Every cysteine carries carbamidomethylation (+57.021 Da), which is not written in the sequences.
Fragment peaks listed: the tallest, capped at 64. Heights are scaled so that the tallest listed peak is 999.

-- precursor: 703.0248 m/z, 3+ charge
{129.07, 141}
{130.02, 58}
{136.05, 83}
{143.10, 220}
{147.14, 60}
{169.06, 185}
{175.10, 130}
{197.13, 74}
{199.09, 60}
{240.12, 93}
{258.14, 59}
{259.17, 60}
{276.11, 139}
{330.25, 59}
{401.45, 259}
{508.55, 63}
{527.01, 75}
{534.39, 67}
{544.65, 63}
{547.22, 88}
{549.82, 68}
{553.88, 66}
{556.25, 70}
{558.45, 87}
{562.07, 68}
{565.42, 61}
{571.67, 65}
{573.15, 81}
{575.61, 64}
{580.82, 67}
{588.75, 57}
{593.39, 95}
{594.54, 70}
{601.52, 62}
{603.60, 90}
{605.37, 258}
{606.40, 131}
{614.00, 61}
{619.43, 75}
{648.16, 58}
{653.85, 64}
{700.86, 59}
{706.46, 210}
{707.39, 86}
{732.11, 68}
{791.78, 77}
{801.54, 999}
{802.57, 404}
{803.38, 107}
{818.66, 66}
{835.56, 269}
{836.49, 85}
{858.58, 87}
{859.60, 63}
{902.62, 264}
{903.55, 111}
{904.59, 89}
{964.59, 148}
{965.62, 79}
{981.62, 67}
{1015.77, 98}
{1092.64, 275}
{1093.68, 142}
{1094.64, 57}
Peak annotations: 136.05 (Imm-Y), 175.10 (y1), 401.45 (y7++), 508.55 (y9++), 534.39 (y4), 547.22 (b9++), 565.42 (a5), 593.39 (b5), 603.60 (b10++), 605.37 (y5), 606.40 (y5 isotope), 653.85 (b11++), 706.46 (b6), 707.39 (b6 isotope), 801.54 (y7), 802.57 (y7 isotope), 835.56 (b7), 836.49 (b7 isotope), 902.62 (y8), 903.55 (y8 isotope), 964.59 (b8), 965.62 (b8 isotope), 1015.77 (y9), 1092.64 (b9), 1093.68 (b9 isotope)
Call: AYK[+14.0157]SELEEQLTPVAEETR
Confidence in the match: 75%
Not ruled out: AYKSE[+14.0157]LEEQLTPVAEETR, 10%
Protein match: Apolipoprotein E (APOE, P02649)
Protein's organism: Homo sapiens

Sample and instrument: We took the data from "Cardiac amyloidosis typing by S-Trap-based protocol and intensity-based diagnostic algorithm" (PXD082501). The material is from Homo sapiens. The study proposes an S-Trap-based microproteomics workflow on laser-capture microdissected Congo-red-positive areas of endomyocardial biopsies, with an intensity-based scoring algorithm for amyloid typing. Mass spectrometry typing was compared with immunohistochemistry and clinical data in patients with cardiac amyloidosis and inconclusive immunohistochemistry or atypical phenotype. The sample: material: endomyocardial biopsy, amyloid-rich microdissected area; clinical group: cardiac amyloidosis; extract: S-Trap tryptic digest. The protease here was trypsin. Instrument and fragmentation method: Orbitrap Fusion, HCD. Fragment masses are of low resolution, good to about 0.5 m/z.